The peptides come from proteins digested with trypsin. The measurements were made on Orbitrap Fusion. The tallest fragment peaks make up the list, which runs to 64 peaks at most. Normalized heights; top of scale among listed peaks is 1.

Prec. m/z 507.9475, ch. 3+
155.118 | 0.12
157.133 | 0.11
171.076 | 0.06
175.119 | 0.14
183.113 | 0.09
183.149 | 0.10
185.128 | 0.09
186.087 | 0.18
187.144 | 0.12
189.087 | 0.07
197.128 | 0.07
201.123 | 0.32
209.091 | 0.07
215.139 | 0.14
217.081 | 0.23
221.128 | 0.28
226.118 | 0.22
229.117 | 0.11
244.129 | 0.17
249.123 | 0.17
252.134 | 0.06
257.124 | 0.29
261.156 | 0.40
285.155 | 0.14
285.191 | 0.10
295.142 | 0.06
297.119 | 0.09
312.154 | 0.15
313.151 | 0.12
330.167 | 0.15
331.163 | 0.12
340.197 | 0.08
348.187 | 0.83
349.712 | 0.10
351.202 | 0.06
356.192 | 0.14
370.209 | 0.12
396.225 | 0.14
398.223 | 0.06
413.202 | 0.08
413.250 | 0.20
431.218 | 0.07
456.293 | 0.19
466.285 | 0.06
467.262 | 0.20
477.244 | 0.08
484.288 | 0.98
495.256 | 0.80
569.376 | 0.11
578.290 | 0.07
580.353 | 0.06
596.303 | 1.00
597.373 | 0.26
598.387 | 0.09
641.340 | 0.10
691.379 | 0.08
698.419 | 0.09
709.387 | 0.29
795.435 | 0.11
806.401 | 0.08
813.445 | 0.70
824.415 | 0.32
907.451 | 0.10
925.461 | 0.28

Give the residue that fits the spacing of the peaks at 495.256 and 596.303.
The gap comes to 101.047. The residue that fits is threonine (T), residue mass 101.048.

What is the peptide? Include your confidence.
#1 KVGQALTDLTFSNK | 99%

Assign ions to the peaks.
[(157.133, "int(AL-CO)"), (185.128, "int(AL)"), (186.087, "int(GQ)"), (187.144, "int(LT-CO)"), (189.087, "int(TD-CO)"), (197.128, "int(LT-H2O)"), (201.123, "int(DL-CO)"), (215.139, "int(LT)"), (217.081, "int(TD)"), (221.128, "int(TF-CO)"), (229.117, "int(DL)"), (244.129, "y2-NH3"), (249.123, "int(TF)"), (257.124, "int(GQA)"), (261.156, "y2"), (285.155, "int(VGQ)"), (285.191, "b3"), (312.154, "int(LTD-H2O)"), (330.167, "int(LTD)"), (331.163, "y3-NH3"), (348.187, "y3"), (349.712, "b7 2+"), (356.192, "int(VGQA)"), (370.209, "int(GQAL)"), (396.225, "b4-NH3"), (398.223, "b8-H2O 2+"), (413.250, "b4"), (456.293, "a5"), (467.262, "b5-NH3"), (477.244, "y4-H2O"), (484.288, "b5"), (495.256, "y4"), (569.376, "a6"), (578.290, "y5-H2O"), (596.303, "y5"), (597.373, "b6"), (691.379, "y6-H2O"), (698.419, "b7"), (709.387, "y6"), (795.435, "b8-H2O"), (806.401, "y7-H2O"), (813.445, "b8"), (824.415, "y7"), (907.451, "y8-H2O"), (925.461, "y8")]

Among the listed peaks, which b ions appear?
b3, b4, b5, b6, b7 and b8.